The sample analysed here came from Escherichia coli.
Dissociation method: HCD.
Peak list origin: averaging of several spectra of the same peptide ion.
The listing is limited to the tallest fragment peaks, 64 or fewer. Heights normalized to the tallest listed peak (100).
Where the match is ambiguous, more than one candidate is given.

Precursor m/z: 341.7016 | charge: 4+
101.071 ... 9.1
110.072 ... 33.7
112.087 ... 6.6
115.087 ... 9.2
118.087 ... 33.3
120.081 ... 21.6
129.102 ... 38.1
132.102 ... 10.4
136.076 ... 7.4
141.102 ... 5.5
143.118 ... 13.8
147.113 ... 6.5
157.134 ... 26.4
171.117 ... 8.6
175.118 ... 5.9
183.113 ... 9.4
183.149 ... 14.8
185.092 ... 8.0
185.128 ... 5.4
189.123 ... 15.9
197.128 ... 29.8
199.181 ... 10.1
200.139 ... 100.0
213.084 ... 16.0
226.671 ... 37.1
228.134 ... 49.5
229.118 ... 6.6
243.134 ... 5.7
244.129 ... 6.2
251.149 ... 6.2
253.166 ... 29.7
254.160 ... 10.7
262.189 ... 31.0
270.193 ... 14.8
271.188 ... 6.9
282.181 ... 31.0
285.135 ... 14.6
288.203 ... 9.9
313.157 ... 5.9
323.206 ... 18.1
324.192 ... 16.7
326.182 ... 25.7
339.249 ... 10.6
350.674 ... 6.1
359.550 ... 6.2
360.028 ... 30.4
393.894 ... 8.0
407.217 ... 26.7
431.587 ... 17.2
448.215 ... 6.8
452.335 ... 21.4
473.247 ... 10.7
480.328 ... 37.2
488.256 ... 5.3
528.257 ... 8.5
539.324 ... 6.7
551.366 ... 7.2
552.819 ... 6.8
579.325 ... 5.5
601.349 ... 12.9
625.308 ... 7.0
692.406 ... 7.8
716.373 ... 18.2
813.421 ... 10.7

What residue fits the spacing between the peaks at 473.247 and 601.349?
A residue mass of 128.095, that of lysine (K), matches the observed gap of 128.102.

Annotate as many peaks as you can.
110.072 (imm(H)); 112.087 (imm(R-NH3)); 120.081 (imm(F)); 132.102 (y1); 157.134 (a2); 171.117 (b3++); 185.128 (b2); 189.123 (y2); 326.182 (y3); 393.894 (y10+++); 407.217 (y7++); 431.587 (y11+++); 473.247 (y4); 480.328 (int. LRPL); 488.256 (int. PDKF); 528.257 (int. DKFH); 551.366 (b5); 579.325 (b10-H2O++); 601.349 (y5); 625.308 (int. PDKFH); 716.373 (y6); 813.421 (y7)

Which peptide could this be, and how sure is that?
* ALRPLPDKFHGL (confidence 99%)